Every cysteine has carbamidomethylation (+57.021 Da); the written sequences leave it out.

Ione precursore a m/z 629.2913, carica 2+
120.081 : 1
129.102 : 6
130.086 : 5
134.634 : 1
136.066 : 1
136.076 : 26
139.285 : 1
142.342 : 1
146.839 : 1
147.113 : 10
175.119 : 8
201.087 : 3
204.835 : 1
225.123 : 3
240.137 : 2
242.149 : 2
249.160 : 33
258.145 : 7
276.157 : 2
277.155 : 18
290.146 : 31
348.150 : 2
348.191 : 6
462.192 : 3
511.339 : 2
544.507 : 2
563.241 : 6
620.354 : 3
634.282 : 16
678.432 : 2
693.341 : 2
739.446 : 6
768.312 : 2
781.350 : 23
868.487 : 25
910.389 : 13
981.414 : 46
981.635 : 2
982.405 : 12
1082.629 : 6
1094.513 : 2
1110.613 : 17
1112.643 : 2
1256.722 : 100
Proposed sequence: YLDGFDKEDR
Match confidence: high, 90%
Modified residues: none
Molecular formula: C55H80N14O20
Monoisotopic mass: 1256.5673 Da
Matched intensity: 26%
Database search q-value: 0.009
Protein's organism: Trichoplusia ni
Order not shown by the fragments: D3-E8
Fragment ions:
175.119,y1
290.146,y2
1094.513,y9
277.155,b2
249.160,a2
120.081,imm F
136.076,imm Y

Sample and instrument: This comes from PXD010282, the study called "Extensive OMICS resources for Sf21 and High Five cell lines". Species in the dataset: Spodoptera frugiperda and Trichoplusia ni. Experimental condition: strain: High Five; material: cells; extract: tryptic peptides, high pH reversed-phase prefractionated; method: MaxQuant Andromeda peak list, HCD FTMS. Proteolysis: trypsin. Fragment m/z values are singly charged equivalents where a charge could be assigned, and as recorded otherwise.